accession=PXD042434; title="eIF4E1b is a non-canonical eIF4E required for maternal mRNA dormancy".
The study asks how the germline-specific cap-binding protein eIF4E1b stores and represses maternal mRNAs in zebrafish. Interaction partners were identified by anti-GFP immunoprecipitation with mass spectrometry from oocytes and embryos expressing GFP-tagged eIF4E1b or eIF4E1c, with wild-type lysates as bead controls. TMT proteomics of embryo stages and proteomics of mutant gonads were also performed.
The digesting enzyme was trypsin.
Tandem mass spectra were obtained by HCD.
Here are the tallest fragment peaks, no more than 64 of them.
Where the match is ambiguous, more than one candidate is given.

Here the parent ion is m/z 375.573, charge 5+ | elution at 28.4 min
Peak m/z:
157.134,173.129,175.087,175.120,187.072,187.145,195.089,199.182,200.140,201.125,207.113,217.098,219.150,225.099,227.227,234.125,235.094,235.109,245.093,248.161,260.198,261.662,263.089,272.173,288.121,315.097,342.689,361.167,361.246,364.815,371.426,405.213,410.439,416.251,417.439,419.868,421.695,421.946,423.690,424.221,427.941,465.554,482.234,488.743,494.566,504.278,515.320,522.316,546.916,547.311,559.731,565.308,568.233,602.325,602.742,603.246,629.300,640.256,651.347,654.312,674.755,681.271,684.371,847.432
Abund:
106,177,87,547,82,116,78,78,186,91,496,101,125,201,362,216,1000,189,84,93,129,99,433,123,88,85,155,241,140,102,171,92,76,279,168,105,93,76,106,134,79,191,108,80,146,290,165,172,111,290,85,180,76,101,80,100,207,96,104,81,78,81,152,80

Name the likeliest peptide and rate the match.
MNFSHGSHEYHGETIK (firm)

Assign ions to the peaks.
260.198  y2
342.689  y6^2
361.246  y3
419.868  y11^3
424.221  y7^2
465.554  y12^3
488.743  y8^2
494.566  y13^3
547.311  y5
629.300  y11^2
684.371  y6
847.432  y7

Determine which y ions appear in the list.
y2, y3, y5, y6, y7, y8, y11, y12 and y13.

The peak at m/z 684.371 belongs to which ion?
The ion y6 accounts for m/z 684.371: the last 6 residues (HGETIK), charge 1+.